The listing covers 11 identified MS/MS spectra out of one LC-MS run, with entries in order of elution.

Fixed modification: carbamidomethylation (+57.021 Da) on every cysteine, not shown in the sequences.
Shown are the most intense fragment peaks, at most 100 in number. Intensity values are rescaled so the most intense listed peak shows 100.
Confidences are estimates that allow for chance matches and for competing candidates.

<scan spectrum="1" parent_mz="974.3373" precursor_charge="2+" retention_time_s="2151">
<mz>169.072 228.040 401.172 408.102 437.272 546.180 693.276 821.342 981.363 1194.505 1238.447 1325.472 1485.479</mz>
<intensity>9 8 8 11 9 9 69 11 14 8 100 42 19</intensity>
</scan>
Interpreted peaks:
ion	m/z
y5	693.276
y6	821.342
y7	981.363
y9	1238.447
y10	1325.472
ID: TNSCCSPCCQPTCCR, probable, 90%

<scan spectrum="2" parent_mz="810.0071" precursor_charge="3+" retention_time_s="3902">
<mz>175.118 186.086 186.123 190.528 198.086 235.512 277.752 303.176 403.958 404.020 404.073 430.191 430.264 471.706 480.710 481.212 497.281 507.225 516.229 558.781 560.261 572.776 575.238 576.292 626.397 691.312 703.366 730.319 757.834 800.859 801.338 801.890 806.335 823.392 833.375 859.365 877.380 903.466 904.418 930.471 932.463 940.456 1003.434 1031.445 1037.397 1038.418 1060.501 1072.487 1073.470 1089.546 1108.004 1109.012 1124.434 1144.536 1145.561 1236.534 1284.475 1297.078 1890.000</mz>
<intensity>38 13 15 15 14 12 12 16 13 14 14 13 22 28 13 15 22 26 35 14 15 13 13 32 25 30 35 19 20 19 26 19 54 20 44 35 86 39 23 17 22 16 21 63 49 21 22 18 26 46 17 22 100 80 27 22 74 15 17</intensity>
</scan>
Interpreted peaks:
ion	m/z
y1	175.118
y2	303.176
b7^2+	430.191
b8-H2O^2+	471.706
b8^2+	480.710
b8^2+ M+1	481.212
b9-H2O^2+	507.225
b9^2+	516.229
b10^2+	572.776
y4	576.292
y5	691.312
b6	730.319
y6	806.335
b7	859.365
y7	877.380
b9	1031.445
y8	1037.397
y9	1124.434
b10	1144.536
y10	1284.475
ID: CGENRLETALCSCADDCLQR, secure, 99%

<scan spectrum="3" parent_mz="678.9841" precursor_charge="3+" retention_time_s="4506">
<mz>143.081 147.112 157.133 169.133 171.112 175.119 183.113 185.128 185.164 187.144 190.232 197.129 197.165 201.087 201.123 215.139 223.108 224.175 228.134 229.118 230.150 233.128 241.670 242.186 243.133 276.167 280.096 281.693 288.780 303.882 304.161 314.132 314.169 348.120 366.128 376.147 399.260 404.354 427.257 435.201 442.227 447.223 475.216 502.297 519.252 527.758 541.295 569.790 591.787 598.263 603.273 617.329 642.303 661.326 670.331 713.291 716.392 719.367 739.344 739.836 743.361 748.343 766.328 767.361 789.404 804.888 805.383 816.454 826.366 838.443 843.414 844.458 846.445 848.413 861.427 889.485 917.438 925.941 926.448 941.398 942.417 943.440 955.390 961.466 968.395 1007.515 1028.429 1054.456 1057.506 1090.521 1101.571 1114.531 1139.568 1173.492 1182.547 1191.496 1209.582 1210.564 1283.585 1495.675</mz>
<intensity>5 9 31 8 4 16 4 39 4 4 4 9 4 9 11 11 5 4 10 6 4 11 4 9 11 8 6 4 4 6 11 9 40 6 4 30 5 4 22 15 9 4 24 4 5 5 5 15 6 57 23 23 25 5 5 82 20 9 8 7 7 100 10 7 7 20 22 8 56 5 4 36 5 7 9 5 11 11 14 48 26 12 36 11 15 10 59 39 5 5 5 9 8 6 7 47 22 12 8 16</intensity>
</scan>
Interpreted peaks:
ion	m/z
y1	175.119
b2-H2O	224.175
b2	242.186
y2	304.161
internal YSD-H2O	348.120
internal YSD	366.128
internal PYD	376.147
y3	435.201
internal PYDV	475.216
b4	502.297
y4	598.263
internal PYDVQ	603.273
b5	617.329
y5	713.291
b6	716.392
a7	816.454
y6	826.366
b7	844.458
y7	941.398
b8	1007.515
y8	1028.429
y9-H2O	1173.492
y9	1191.496
b10	1209.582
ID: KIPYDVQYSDIDYMER, probable, 90%

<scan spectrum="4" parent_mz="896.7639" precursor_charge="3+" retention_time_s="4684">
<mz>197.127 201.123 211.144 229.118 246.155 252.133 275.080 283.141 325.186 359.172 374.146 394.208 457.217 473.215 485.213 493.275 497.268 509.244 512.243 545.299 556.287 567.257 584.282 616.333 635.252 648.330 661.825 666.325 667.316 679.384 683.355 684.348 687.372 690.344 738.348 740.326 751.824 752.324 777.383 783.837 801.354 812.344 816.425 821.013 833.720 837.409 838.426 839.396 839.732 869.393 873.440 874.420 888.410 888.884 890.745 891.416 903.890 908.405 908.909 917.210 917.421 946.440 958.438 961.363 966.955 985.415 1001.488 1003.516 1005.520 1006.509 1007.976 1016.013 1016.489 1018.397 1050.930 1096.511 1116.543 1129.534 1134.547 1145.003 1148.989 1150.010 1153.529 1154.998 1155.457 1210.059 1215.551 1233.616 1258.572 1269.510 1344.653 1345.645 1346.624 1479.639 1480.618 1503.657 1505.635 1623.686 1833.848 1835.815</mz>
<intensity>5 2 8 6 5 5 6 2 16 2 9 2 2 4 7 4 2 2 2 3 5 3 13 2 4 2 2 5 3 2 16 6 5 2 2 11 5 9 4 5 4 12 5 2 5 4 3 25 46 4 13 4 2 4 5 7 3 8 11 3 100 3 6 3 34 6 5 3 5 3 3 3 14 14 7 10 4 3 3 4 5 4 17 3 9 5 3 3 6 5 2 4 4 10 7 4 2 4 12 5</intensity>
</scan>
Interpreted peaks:
ion	m/z
internal VP	197.127
internal PL	211.144
b3-H2O	252.133
internal NC	275.080
internal PLN	325.186
internal CVV	359.172
internal NCV	374.146
internal NCVV	473.215
internal PLNC	485.213
b5	497.268
y4	512.243
internal PLNCV	584.282
y11^2+	635.252
internal PLNCVV	683.355
b7-H2O	738.348
y13^2+	740.326
y14^2+	783.837
y7	801.354
y15^2+	812.344
b8-H2O	837.409
b8-NH3	838.426
y23^3+	839.396
y23^3+ M+1	839.732
parent-H2O^3+	890.745
y17-H2O^2+	908.405
y17-NH3^2+	908.909
y17^2+	917.421
y18-NH3^2+	958.438
y8	961.363
y18^2+	966.955
y19-NH3^2+	1007.976
y19^2+	1016.489
y9	1018.397
y20^2+	1096.511
y21-NH3^2+	1145.003
y21^2+	1153.529
y10	1155.457
y22^2+	1210.059
y23^2+	1258.572
y11	1269.510
y13	1479.639
y15	1623.686
y17	1833.848
ID: ATPLNCVVPLGSPLNHGCGTMYSSR, secure, 99%

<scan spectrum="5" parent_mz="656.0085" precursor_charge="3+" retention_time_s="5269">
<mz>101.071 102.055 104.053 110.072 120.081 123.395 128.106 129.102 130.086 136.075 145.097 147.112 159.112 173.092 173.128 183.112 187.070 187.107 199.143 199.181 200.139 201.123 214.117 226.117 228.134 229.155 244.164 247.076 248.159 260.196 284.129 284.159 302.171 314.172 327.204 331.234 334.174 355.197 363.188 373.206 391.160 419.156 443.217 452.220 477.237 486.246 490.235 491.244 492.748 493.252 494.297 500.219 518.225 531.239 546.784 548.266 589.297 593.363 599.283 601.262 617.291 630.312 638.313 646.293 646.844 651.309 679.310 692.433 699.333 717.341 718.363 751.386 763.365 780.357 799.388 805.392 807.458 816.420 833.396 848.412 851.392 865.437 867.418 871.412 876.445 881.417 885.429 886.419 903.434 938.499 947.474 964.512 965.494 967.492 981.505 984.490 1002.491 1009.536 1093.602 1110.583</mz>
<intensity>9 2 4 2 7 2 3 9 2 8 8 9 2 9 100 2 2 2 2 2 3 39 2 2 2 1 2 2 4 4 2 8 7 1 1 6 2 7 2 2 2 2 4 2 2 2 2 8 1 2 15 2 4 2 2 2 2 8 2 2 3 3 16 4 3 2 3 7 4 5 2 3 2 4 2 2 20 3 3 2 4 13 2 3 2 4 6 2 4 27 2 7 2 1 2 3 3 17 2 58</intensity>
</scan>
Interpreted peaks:
ion	m/z
imm. F	120.081
y1-H2O	129.102
y1-NH3	130.086
y1	147.112
y3-H2O^2+	173.092
b2	187.070
y2	248.159
internal VNI	327.204
y3	363.188
internal FGAD	391.160
b9-H2O^2+	443.217
b9^2+	452.220
y5	491.244
b10-H2O^2+	492.748
b10-NH3^2+	493.252
b5	531.239
b6	630.312
y6	638.313
b7-H2O	699.333
b7	717.341
y7	751.386
b8-NH3	799.388
b8	816.420
y8-NH3	848.412
y8	865.437
b9-H2O	885.429
b9-NH3	886.419
b9	903.434
y9-NH3	947.474
y9	964.512
b10-H2O	984.490
b10	1002.491
ID: DATKDVSVSVVNIFGADTK, secure, 99%
Probable second peptide in the scan: TVTAMDVVYALK, 2+, precursor 655.86. Ions: b2 201.123, y2 260.196, b3 302.171, y3 331.234, b4 373.206, y4 494.297, y5 593.363, y6 692.433, y7 807.458, y8 938.499, y9 1009.536, y10 1110.583

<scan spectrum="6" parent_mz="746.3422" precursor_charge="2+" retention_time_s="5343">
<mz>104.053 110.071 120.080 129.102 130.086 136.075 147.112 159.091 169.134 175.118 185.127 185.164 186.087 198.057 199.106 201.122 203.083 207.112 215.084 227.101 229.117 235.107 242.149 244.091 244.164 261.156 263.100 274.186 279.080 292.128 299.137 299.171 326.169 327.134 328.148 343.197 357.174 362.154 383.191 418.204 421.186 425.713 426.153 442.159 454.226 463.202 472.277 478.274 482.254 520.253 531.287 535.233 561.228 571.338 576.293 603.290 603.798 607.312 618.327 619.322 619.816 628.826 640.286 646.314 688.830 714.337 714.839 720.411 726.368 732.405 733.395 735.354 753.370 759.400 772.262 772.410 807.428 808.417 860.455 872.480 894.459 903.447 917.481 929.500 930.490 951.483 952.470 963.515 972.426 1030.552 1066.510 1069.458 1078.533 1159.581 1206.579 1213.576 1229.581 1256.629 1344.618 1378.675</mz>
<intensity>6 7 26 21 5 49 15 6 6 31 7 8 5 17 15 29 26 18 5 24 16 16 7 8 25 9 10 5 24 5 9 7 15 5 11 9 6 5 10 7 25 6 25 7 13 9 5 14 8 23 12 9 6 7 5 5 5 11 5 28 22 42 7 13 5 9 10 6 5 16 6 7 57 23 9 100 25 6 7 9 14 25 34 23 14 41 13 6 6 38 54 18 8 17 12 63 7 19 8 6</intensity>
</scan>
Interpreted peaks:
ion	m/z
imm. M	104.053
imm. F	120.080
imm. Y	136.075
y1	175.118
a2	235.107
internal IAG	242.149
b2	263.100
internal DYY	442.159
y4	463.202
y5	576.293
y7	772.410
y8	903.447
y9	1066.510
y10	1229.581
y11	1344.618
ID: FDYYMPVIAGCR, secure, 99%

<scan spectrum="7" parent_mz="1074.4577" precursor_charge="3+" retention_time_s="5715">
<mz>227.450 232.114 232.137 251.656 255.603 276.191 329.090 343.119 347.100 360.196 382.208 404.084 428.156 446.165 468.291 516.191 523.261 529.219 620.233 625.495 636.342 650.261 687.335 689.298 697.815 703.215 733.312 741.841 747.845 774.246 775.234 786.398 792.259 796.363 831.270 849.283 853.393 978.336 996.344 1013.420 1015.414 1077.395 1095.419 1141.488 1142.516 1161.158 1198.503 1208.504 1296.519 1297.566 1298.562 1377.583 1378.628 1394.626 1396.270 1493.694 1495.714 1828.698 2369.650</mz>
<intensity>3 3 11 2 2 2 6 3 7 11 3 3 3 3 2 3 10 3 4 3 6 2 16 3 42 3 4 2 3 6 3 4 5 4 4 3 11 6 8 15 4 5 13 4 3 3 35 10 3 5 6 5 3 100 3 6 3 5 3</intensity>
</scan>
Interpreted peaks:
ion	m/z
y2	232.137
b3-H2O	329.090
b3	347.100
y3	360.196
internal PVGQ	382.208
b4-H2O	428.156
b4	446.165
y4	523.261
y5	636.342
y12-NH3^2+	689.298
y12^2+	697.815
b6-H2O	703.215
b7-H2O	774.246
b7	792.259
y6	796.363
b8-H2O	831.270
b8	849.283
y7	853.393
b9-H2O	978.336
b9	996.344
y8	1013.420
b10-H2O	1077.395
b10	1095.419
y9	1141.488
y10	1198.503
b11	1208.504
y11	1297.566
y11 M+1	1298.562
y12-NH3	1377.583
y12	1394.626
y13	1493.694
ID: EGCVCDAGFVLSGDTCVPVGQCGCLYQGR, secure, 99%

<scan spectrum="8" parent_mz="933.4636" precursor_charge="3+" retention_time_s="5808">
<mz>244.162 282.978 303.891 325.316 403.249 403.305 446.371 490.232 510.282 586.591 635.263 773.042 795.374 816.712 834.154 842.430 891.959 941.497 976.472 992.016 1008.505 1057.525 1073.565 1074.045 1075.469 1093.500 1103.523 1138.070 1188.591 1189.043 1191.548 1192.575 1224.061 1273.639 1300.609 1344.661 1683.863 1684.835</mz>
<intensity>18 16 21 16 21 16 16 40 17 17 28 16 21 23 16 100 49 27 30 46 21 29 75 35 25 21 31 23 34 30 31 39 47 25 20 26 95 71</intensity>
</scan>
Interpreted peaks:
ion	m/z
y4	490.232
b6-H2O	635.263
y16^2+	842.430
y17^2+	891.959
y18^2+	941.497
y19^2+	992.016
y20^2+	1073.565
y10	1103.523
y21^2+	1138.070
y22^2+	1188.591
y12	1273.639
y13	1344.661
y16	1683.863
ID: TSSFTEYTVVPEIAAVKIDDAAPMDK, probable, 90%

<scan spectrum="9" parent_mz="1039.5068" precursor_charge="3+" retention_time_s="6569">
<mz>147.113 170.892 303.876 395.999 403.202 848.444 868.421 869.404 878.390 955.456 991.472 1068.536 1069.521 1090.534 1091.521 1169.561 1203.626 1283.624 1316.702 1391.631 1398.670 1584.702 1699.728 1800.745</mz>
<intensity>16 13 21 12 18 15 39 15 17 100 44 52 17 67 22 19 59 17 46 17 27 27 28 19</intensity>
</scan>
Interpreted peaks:
ion	m/z
y1	147.113
y7	868.421
b8	878.390
y8	955.456
b9	991.472
y9	1068.536
b10	1090.534
b11	1203.626
y11	1283.624
b12	1316.702
y12	1398.670
y14	1584.702
y15	1699.728
ID: KYPTDGSEIVLLTDGEDNTISSCFDLVK, probable, 90%

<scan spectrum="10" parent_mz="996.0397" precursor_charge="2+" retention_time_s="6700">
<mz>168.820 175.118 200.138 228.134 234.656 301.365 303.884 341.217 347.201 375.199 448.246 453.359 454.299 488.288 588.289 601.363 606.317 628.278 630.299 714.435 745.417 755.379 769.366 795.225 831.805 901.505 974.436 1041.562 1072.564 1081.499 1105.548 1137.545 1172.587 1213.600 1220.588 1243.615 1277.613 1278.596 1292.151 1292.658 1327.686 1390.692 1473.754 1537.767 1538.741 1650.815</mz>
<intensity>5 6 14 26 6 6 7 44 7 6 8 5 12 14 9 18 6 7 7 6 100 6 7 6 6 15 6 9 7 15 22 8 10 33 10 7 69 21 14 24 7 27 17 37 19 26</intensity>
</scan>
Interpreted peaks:
ion	m/z
y1	175.118
a2	200.138
b2	228.134
b3	341.217
y3	347.201
y4	448.246
b4	454.299
b5	601.363
y13-H2O^2+	630.299
y7	745.417
y9	901.505
y11-CH4SO	1041.562
y11	1105.548
y12	1220.588
y13	1277.613
y14	1390.692
y15-CH4SO	1473.754
y15	1537.767
ID: NLIIFLGDGM[+15.9949]GVPTVTATR, secure, 99%

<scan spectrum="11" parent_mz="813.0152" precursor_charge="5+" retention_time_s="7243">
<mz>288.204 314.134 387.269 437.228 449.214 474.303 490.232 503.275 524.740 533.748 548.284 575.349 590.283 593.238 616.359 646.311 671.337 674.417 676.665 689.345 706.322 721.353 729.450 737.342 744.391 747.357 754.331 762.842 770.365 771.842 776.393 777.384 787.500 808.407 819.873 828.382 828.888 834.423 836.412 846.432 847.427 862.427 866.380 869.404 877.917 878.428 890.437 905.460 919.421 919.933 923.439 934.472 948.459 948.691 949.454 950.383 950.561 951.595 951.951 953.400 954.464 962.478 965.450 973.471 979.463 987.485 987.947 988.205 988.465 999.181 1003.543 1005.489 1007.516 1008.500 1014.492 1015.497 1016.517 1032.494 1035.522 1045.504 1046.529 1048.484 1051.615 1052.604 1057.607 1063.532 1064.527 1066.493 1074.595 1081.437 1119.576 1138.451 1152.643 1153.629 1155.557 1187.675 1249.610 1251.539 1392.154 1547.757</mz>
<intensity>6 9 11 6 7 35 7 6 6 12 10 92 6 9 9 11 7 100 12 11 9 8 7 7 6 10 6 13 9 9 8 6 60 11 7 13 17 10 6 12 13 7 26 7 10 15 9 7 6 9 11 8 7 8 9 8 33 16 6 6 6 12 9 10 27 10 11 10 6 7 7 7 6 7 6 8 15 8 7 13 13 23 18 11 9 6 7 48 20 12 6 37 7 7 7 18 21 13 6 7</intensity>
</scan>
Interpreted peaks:
ion	m/z
y2	288.204
internal SPE	314.134
y3	387.269
b3	437.228
y4	474.303
b8^2+	490.232
b9-H2O^2+	524.740
b9^2+	533.748
y5	575.349
b5-H2O	590.283
y6	674.417
internal PESYLV	689.345
b6	737.342
b13-H2O^2+	762.842
b13^2+	771.842
y7	787.500
b14-NH3^2+	819.873
b14^2+	828.382
b14^2+ M+1	828.888
b7	866.380
b15-NH3^2+	869.404
b15^2+	877.917
y8	950.561
b8	979.463
y27^3+	999.181
b9-H2O	1048.484
y9	1051.615
b9	1066.493
y10	1152.643
b21^2+	1249.610
ID: WLHGNEELSPESYLVFEPLKEPGEGATTYLVTSVLR, secure, 99%

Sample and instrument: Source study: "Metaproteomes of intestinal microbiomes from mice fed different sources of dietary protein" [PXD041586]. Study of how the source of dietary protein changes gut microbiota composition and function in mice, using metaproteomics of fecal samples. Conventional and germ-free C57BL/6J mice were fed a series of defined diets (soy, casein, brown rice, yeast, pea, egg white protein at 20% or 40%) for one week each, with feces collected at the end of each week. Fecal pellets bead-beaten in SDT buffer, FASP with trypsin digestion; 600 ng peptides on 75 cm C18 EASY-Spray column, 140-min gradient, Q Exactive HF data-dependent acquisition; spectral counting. Experimental condition: strain: C57BL/6J; material: feces; treatment: 20% casein protein diet. The proteins were cleaved with trypsin. Note that the data were acquired on Q Exactive HF with HCD fragmentation.